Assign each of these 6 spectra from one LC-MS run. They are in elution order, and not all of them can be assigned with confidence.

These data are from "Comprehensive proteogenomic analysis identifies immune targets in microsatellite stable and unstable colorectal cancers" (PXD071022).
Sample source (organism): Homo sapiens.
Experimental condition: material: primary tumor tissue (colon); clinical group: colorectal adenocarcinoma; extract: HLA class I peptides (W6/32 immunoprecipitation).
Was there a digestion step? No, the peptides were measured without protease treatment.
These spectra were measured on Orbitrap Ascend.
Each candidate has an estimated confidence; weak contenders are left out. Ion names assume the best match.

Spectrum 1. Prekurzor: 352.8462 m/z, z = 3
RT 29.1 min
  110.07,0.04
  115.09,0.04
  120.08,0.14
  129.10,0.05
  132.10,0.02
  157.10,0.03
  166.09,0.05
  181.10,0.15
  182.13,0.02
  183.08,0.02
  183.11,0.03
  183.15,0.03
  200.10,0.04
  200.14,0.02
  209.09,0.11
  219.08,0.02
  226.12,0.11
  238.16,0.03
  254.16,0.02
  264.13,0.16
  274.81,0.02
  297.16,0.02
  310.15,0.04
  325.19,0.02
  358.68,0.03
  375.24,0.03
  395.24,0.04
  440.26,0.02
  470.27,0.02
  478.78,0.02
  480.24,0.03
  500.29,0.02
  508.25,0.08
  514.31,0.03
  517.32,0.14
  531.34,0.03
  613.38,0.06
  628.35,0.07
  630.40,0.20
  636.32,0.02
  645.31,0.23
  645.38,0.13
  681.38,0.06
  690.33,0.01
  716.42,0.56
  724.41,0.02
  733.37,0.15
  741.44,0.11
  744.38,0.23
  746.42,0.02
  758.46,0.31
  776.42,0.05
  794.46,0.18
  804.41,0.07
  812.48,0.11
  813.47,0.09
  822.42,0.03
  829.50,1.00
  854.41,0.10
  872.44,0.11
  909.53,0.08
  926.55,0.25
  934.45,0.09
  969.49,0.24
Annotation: 110.07 imm H, 120.08 imm F, 157.10 a2, 166.09 y1, 325.19 internal PQV, 508.25 y4, 645.31 y5, 733.37 internal PQVHRD, 744.38 y6, 872.44 y7, 969.49 y8
Call: SPQVHRDAF - 99%

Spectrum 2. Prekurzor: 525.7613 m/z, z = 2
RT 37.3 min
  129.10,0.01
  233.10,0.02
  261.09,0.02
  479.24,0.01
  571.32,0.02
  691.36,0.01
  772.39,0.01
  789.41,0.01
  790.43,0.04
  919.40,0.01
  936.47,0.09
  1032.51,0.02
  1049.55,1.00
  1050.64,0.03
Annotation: 919.40 b8
Call: KELTGDM(+15.99)QL - 60%; EMVLSEKASG - 10%

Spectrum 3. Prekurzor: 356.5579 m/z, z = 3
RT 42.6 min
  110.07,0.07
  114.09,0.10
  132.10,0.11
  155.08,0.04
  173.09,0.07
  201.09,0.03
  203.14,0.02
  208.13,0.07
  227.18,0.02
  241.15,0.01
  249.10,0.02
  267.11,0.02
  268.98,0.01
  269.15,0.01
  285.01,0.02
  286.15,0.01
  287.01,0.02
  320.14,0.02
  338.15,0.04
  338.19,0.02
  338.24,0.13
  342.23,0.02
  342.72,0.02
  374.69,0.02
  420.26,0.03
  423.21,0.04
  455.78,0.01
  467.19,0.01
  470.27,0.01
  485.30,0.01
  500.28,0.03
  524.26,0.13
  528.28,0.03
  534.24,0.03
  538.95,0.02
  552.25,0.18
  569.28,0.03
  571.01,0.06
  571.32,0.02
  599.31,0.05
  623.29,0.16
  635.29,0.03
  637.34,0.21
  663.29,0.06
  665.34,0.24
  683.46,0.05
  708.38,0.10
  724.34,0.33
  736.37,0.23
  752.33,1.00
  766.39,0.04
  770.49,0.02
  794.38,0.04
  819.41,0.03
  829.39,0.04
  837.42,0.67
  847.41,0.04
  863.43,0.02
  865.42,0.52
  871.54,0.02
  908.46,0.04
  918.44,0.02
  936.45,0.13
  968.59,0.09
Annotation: 114.09 y1-H2O, 132.10 y1, 227.18 y2-H2O, 342.23 y6++, 683.46 y6, 770.49 y7, 871.54 y8, 968.59 y9
Call: VPTSPKGRLL - 90%

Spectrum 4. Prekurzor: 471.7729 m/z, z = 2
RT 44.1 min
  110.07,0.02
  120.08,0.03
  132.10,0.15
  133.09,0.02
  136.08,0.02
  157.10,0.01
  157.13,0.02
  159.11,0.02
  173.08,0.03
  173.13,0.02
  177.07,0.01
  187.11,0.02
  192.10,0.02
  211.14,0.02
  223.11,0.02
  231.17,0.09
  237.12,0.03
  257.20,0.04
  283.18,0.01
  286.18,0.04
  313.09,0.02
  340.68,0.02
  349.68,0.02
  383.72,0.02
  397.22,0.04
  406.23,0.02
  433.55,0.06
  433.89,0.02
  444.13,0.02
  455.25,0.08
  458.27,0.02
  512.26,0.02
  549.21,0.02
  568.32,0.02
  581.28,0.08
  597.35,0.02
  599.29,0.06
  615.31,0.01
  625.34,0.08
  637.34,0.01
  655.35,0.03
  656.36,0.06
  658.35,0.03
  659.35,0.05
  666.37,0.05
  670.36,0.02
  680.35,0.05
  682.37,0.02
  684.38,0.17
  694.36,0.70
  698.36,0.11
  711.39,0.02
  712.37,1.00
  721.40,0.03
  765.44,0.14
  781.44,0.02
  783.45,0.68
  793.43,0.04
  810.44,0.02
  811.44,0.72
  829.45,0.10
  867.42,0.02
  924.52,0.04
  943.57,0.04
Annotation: 132.10 y1, 159.11 internal SV-CO, 187.11 internal SV, 211.14 b2, 231.17 y2, 397.22 b9-H2O++, 406.23 b9++, 512.26 internal PRGGSG, 568.32 b6, 597.35 a7, 625.34 b7, 684.38 a8, 694.36 b8-H2O, 712.37 b8, 783.45 a9, 793.43 b9-H2O, 811.44 b9, 829.45 y9
Call: LPRGGSGSVL - 99%

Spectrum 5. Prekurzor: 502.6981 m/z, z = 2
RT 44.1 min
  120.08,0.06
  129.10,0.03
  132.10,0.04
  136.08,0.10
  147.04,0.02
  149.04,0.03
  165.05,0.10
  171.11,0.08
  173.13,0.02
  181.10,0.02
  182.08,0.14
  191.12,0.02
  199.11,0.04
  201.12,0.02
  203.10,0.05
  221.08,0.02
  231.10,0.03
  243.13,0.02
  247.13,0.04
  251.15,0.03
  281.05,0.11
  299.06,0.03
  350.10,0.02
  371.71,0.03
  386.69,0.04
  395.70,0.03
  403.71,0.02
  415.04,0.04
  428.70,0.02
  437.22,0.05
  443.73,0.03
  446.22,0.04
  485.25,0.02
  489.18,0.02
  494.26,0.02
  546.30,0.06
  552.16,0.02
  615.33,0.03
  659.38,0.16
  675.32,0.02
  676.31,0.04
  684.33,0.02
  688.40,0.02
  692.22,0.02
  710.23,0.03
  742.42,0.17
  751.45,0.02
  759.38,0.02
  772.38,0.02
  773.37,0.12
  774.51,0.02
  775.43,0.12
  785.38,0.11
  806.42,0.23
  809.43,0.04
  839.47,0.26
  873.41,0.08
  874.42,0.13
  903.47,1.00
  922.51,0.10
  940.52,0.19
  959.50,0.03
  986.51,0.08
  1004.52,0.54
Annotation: 136.08 imm Y, 182.08 y1, 692.22 b7-H2O, 710.23 b7
Call: ASDSM(+15.99)DSLY - 90%
Looks chimeric with: TPM(+15.99)LRSGNL (2+), giving 132.10 y1, 199.11 b2, 546.30 y5, 615.33 b5, 659.38 y6, 759.38 b7, 806.42 y7, 903.47 y8

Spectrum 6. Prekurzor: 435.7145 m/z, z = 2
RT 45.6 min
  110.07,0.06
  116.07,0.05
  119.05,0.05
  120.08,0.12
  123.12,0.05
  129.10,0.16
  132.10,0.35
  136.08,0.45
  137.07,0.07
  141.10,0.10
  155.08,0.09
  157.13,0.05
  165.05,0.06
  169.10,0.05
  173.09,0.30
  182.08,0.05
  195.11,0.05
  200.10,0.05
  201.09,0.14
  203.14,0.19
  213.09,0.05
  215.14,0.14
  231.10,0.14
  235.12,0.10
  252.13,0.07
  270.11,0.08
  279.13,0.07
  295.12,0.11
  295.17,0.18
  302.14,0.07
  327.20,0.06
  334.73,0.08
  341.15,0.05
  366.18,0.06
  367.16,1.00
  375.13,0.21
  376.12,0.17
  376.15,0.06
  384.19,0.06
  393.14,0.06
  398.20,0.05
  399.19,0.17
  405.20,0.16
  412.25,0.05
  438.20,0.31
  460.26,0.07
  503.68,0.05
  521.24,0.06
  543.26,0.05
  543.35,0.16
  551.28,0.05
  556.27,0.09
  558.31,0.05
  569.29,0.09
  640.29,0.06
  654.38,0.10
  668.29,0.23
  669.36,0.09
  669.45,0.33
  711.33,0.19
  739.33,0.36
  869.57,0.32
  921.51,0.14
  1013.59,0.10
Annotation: 132.10 y1, 203.14 y2, 213.09 b2-H2O, 231.10 b2, 302.14 b3, 399.19 b4, 551.28 y6-H2O, 569.29 y6, 640.29 a7, 668.29 b7, 711.33 a8, 739.33 b8
Call: TEAPPGDAL - 99%